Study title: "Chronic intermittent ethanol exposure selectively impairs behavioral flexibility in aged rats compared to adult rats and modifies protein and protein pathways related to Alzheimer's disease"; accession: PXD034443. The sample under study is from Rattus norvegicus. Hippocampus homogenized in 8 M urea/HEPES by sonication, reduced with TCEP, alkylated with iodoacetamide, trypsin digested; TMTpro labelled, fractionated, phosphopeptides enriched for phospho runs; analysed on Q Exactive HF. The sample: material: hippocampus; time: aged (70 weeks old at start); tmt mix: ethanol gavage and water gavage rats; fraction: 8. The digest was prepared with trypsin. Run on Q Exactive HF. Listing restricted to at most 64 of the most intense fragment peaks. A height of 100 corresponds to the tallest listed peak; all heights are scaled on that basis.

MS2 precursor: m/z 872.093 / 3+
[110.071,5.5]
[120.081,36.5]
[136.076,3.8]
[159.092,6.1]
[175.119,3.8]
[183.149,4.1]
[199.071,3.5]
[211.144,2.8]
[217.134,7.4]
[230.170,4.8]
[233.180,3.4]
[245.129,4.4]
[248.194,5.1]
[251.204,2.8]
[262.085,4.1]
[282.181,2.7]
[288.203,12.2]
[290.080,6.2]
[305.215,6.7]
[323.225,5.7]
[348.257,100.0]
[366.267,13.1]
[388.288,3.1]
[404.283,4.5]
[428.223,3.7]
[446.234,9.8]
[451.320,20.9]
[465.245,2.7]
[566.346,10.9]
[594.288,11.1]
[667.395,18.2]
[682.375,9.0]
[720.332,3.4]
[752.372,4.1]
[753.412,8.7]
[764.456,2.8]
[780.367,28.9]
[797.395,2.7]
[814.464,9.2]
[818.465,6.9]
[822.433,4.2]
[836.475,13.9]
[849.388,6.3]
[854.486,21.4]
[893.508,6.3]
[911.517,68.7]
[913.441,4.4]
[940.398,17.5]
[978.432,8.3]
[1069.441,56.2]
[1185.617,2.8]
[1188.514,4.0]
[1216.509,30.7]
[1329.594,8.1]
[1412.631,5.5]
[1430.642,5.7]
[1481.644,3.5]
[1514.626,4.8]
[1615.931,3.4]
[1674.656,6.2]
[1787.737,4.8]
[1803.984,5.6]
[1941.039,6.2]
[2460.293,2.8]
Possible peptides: {"[+304.2071]-C[+57.0215]EWC[+57.0215]EFLTC[+57.0215]IPFTDK[+304.2071]": "almost certain, 99%"}
PTMs: a TMTpro tag on the N-terminus, carbamidomethylation on C1, carbamidomethylation on C4, carbamidomethylation on C9 and a TMTpro tag on K15 | Bonds covered: 13 of 14 | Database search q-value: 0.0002 | Source protein: Inactive rhomboid protein 1 (Rhbdf1, Q499S9) | Residues: 830-844 | Protein's organism: Rattus norvegicus | Observed mass: 2613.257 Da | Residues whose order the peaks leave open: C9-I10
Interpreted peaks:
imm F	120.081
imm W	159.092
IP-CO internal	183.149
IP internal	211.144
PF-CO internal	217.134
PF internal	245.129
TC[+57.0215] internal	262.085
C[+57.0215]E internal	290.080
tag ion	305.215
y1	451.320
b1	465.245
y2	566.346
b2	594.288
y3	667.395
a3	752.372
b3	780.367
y4	814.464
y5-H2O	893.508
y5	911.517
b4	940.398
b5	1069.441
a6	1188.514
b6	1216.509
b7	1329.594
b8-H2O	1412.631
b8	1430.642